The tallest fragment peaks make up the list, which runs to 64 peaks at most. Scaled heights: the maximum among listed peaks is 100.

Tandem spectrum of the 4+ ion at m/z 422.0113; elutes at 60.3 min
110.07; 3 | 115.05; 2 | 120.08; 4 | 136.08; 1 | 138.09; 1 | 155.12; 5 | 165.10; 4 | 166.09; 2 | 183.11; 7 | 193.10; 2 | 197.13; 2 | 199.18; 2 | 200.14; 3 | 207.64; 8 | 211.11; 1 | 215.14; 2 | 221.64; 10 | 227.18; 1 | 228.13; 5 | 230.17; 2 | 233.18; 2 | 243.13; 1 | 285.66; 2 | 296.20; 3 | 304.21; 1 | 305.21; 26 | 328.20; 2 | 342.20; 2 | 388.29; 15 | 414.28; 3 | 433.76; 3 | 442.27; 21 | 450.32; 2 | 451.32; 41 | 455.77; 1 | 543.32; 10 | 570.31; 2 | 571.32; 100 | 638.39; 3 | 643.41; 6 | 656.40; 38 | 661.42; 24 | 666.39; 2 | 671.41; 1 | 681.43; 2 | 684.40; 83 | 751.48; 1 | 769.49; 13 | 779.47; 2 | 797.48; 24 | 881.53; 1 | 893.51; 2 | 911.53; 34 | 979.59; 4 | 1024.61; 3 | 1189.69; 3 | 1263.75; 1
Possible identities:
* (+304.21)-HEIININ(-17.03)LK(+304.21) [75%]
Observed mass: 1684.016 Da
Fragment ions: 451.32 is y1 +K(+304.21), 661.42 is y3 +N(-17.03)L, 442.27 is b1 +(+304.21)-H, 221.64 is b1++, 571.32 is b2 +E, 684.40 is b3 +I, 797.48 is b4 +I, 911.53 is b5 +N, 1024.61 is b6 +I, 643.41 is y3-H2O, 666.39 is b3-H2O, 779.47 is b4-H2O, 893.51 is b5-H2O, 414.28 is a1, 543.32 is a2, 656.40 is a3, 769.49 is a4, 183.11 is internal-IN(-17.03)-CO, 199.18 is internal-II-CO, 200.14 is internal-IN-CO, 211.11 is internal-IN(-17.03), 215.14 is internal-EI-CO, 227.18 is internal-II, 228.13 is internal-IN, 243.13 is internal-EI, 110.07 is H immonium, 305.21 is tag ion

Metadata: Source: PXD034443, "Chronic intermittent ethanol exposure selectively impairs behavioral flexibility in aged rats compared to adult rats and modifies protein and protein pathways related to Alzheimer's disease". Taxon: Rattus norvegicus. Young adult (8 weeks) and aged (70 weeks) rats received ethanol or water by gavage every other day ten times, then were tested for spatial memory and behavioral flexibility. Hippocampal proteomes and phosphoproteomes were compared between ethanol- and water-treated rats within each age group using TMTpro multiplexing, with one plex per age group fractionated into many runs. Sample details: material: hippocampus; time: aged (70 weeks old at start); tmt mix: ethanol gavage and water gavage rats; fraction: 11. Digestion protease: trypsin. Acquisition was done on Q Exactive HF.